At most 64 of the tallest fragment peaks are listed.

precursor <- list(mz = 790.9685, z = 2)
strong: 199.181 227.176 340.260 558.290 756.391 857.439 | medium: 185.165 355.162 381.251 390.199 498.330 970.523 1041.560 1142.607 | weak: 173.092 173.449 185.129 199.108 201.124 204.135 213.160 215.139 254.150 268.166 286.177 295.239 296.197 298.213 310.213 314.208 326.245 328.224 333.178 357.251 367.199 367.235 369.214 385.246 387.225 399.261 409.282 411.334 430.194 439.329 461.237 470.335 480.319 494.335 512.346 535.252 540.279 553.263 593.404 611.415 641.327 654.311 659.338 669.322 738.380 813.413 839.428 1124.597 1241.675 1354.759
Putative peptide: LILVTAITPTPAGEGK (0.99)
Modifications: none | Theoretical neutral mass: 1579.9185 Da | Mass error: +2.5 ppm | Explained intensity: 85% | Backbone bonds with an ion: 13 of 15 | Protein: Formate--tetrahydrofolate ligase (fhs, Q8RHF4) | Residues: 54-69 | Precursor neutral mass: 1579.922 Da | Order taken from the database: G15-K16
Peak labels: 558.29 = y6, 227.18 = b2, 756.39 = y8, 199.18 = a2, 857.44 = y9, 340.26 = b3, 1142.61 = y12, 970.52 = y10, 1041.56 = y11, 355.16 = PAGE internal, 390.20 = y4, 185.17 = LV-28 internal, 540.28 = y6-18, 738.38 = y8-18, 385.25 = LVTA internal, 1241.68 = y13, 286.18 = TAI internal, 213.16 = LV internal, 296.20 = LVT-18 internal, 659.34 = y7, 314.21 = LVT internal, 553.26 = PTPAGE internal, 204.14 = y2, 268.17 = TAI-18 internal, 593.40 = b6-18, 611.42 = b6, 839.43 = y9-18, 461.24 = y5, 199.11 = TP internal, 201.12 = VT internal, 326.25 = ILV internal, 387.23 = TAIT internal, 215.14 = IT internal, 1354.76 = y14, 367.20 = PTPA internal, 439.33 = b4, 1124.60 = y12-18, 411.33 = a4, 173.09 = TA internal, 641.33 = y7-18, 333.18 = y3, 185.13 = AI internal

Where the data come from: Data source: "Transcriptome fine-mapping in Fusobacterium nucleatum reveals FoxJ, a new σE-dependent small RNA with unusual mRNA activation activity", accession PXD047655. The sample under study is from Fusobacterium nucleatum subsp. nucleatum ATCC 23726. The study maps transcript 5' and 3' ends in Fusobacterium nucleatum and characterises FoxJ, a sigma E-dependent small RNA. Proteomics compared cells overexpressing FoxJ from a plasmid with empty-plasmid controls, by analysis of an excised SDS gel band and by label-free total proteome analysis. Enzyme: trypsin. Instrument and fragmentation method: Orbitrap Fusion, HCD.